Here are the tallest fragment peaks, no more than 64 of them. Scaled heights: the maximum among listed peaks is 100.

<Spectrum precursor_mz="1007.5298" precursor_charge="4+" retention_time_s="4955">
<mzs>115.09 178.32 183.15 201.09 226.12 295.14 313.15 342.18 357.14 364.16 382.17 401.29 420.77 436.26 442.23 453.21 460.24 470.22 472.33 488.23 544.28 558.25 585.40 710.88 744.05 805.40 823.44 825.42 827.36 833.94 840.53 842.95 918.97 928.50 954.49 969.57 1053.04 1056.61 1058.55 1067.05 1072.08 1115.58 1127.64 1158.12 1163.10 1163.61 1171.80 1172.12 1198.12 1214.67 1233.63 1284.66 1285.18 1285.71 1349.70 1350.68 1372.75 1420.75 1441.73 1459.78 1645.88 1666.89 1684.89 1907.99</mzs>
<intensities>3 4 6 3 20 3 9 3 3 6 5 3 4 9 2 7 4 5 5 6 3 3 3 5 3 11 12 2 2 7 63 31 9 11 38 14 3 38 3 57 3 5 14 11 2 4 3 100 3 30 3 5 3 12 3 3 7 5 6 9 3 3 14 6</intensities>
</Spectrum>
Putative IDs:
1. AESSLPGPLPHFAHPNALAPQPLPQSSASASEPSALALLR, probability 99%
Molecular formula: C180H284N50O55 | Error: -1.5 ppm | Cleavages seen: 20 of 39 | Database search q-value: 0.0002 | Protein: Large ribosomal subunit protein bL21m (FGENESH: predicted gene_16.161, A0A0K3CNU6) | Residues: 80-119 | Protein's organism: Rhodotorula toruloides | Observed mass: 4026.090 Da
Identified fragments: 401.29 (y3+) | 472.33 (y4+) | 585.40 (y5+) | 840.53 (y8+) | 420.77 (y8++) | 969.57 (y9+) | 1056.61 (y10+) | 1127.64 (y11+) | 1214.67 (y12+) | 1285.71 (y13+) | 1372.75 (y14+) | 1459.78 (y15+) | 1684.89 (y17+) | 842.95 (y17++) | 201.09 (b2+) | 488.23 (b5+) | 1233.63 (b12+) | 1441.73 (b14+) | 918.97 (b18++) | 1907.99 (b19+) | 954.49 (b19++) | 1067.05 (b21++) | 1115.58 (b22++) | 744.05 (b22+++) | 1172.12 (b23++) | 1284.66 (b25++) | 833.94 (y17-H2O++) | 1285.18 (y26-NH3++) | 357.14 (b4-H2O+) | 470.22 (b5-H2O+) | 1163.10 (b23-H2O++) | 1163.61 (b23-NH3++) | 460.24 (a5+) | 226.12 (internal PQ) | 295.14 (internal PQS-H2O) | 313.15 (internal PQS) | 436.26 (internal PQPL)

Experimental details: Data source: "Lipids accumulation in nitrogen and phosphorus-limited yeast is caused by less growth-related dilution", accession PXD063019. Organisms in this study: Yarrowia lipolytica and Rhodotorula toruloides. Recorded for this sample: strain: IFO0880; material: cells; method: label-free data-dependent acquisition, Orbitrap Fusion Lumos. The enzyme used for digestion was trypsin. Ions fragmented via HCD.